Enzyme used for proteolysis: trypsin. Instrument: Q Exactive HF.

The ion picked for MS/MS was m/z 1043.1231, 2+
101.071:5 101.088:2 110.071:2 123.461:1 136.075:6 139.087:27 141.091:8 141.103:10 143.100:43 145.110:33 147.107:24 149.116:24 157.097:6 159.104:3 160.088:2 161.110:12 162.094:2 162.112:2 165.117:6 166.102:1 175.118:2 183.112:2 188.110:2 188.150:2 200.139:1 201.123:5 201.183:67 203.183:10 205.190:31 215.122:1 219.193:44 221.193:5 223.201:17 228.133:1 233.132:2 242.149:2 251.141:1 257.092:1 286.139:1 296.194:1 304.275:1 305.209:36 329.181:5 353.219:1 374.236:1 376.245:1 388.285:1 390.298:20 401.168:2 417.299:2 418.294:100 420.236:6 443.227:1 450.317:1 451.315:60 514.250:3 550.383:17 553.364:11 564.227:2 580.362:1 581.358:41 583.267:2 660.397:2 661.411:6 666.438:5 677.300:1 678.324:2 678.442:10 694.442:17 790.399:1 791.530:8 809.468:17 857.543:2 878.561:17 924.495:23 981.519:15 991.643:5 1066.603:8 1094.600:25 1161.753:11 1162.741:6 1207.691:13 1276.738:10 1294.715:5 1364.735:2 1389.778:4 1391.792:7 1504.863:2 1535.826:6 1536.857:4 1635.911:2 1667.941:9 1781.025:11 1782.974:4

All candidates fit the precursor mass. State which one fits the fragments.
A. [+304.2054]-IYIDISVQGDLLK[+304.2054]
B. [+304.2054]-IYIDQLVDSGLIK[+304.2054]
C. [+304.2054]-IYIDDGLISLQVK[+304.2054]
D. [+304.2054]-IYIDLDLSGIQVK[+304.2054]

Answer: C, [+304.2054]-IYIDDGLISLQVK[+304.2054]. Match counts for b and y ions: 8 for A, 8 for B, 19 for C and 12 for D.

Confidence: 0.99
Ion assignments: 101.071 imm Q, 136.075 imm Y, 183.112 IS-H2O internal, 200.139 QV-CO internal, 201.123 IS internal, 228.133 QV internal, 242.149 LQ internal, 286.139 DGL internal, 305.209 tag ion, 329.181 SLQ internal, 390.298 a1, 401.168 IDDG internal, 418.294 b1, 451.315 y1, 550.383 y2, 553.364 a2, 581.358 b2, 661.411 y3-NH3, 666.438 a3, 678.442 y3, 694.442 b3, 791.530 y4, 809.468 b4, 878.561 y5, 924.495 b5, 981.519 b6, 991.643 y6, 1066.603 a7, 1094.600 b7, 1161.753 y8, 1207.691 b8, 1294.715 b9, 1389.778 b10-H2O, 1391.792 y10, 1504.863 y11, 1667.941 y12